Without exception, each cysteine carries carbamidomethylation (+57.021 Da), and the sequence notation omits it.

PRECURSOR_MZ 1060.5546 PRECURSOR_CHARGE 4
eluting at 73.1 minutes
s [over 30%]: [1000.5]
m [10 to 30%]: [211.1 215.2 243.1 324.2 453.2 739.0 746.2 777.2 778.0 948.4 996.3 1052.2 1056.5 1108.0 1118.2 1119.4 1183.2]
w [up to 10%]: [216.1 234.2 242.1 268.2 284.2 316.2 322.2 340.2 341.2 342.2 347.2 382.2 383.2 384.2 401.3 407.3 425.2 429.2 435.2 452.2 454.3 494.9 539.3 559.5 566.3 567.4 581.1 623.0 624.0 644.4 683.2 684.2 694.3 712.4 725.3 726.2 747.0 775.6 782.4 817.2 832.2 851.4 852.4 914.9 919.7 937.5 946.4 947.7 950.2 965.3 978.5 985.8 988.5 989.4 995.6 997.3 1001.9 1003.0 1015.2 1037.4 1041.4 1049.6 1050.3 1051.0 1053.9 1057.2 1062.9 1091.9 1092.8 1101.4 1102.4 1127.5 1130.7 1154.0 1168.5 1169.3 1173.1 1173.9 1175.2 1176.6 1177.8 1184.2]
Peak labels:
- 215.2: a2
- 234.2: y2
- 243.1: b2
- 322.2: b3-H2O
- 340.2: b3
- 347.2: y3
- 453.2: b4
- 454.3: b4 isotope
- 566.3: b5
- 746.2: y20+++
- 851.4: y7
- 988.5: y8
- 989.4: y8 isotope
Assignment: EIPILQSADSHTTIWVLVHEADMVPAVNALHEVFELSK
Conf.: high
Runners-up: none
PTMs: none
Formula: C192H300N48O58S
Calculated monoisotopic mass: 4238.1722 Da
Mass error: +4.0 ppm
Explained intensity: 16%
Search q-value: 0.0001
Measured neutral mass: 4238.189 Da

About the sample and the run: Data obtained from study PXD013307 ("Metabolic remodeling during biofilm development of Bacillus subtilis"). Taxon: Bacillus subtilis subsp. subtilis NCIB 3610 = ATCC 6051 = DSM 10. Recorded for this sample: strain: NCIB 3610; material: pellicle biofilm cells; time: 28 h. The digest was prepared with trypsin. Fragmentation was done with HCD. Expect fragment mass errors of up to 0.5 m/z.